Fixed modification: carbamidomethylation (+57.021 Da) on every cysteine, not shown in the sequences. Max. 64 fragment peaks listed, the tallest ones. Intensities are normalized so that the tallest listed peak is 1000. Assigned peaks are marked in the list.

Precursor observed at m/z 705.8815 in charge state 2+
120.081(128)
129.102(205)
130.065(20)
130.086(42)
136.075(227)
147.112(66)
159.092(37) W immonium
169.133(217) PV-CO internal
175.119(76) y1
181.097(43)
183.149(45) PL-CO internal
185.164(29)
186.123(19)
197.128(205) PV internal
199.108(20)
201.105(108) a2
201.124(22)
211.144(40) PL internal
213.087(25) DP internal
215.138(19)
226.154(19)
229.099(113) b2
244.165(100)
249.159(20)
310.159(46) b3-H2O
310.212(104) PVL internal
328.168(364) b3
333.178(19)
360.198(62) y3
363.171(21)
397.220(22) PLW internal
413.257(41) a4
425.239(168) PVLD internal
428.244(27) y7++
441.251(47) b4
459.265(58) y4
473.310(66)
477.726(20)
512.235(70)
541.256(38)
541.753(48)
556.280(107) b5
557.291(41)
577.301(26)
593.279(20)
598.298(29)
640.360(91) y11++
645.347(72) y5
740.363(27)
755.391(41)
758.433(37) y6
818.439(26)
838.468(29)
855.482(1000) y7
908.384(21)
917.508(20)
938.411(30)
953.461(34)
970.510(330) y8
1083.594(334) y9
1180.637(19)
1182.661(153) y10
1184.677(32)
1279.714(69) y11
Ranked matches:
1) MPVLDPLWVGQR | 99%
Mods: none
Molecular formula: C65H103N17O16S
Precursor error: -0.4 ppm
Share of listed intensity explained: 71%
Protein: Biotinidase (btd, A0A8C4HJ99)
Location: 330-341
Protein's organism: Dicentrarchus labrax
Observed mass: 1409.748 Da

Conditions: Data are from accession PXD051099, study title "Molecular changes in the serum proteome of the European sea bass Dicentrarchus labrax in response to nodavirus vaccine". This one is from Dicentrarchus labrax. Conditions of this sample: material: blood serum. Peptides were produced with trypsin as the protease. The spectra were recorded on Orbitrap Exploris 480.